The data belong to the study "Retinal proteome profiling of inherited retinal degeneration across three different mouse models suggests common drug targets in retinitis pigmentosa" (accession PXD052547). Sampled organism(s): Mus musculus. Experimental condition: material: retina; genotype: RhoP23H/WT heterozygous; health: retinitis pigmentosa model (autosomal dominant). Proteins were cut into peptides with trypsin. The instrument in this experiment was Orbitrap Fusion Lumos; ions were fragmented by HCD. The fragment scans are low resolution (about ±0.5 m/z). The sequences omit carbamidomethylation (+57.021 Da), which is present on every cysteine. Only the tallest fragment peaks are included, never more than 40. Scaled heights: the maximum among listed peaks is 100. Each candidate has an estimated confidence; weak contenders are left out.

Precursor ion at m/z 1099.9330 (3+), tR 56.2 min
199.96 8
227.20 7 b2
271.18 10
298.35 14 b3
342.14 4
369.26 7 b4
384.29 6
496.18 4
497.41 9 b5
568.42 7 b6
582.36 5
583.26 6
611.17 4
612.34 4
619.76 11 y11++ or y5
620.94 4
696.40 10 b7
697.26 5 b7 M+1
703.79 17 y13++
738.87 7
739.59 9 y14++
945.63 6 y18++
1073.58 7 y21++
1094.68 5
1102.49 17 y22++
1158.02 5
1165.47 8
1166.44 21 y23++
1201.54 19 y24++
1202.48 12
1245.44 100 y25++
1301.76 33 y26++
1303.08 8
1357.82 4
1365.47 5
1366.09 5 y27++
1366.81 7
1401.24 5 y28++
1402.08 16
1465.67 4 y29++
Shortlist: {"ILAAQAQLSAQGGAQPSVEAPAPPRPTATQ[+0.9840]LTR": 0.55, "ILAAQAQLSAQGGAQ[+0.9840]PSVEAPAPPRPTATQLTR": 0.05}
Same sequence; the site is what is uncertain.
Precursor neutral mass: 3296.777 Da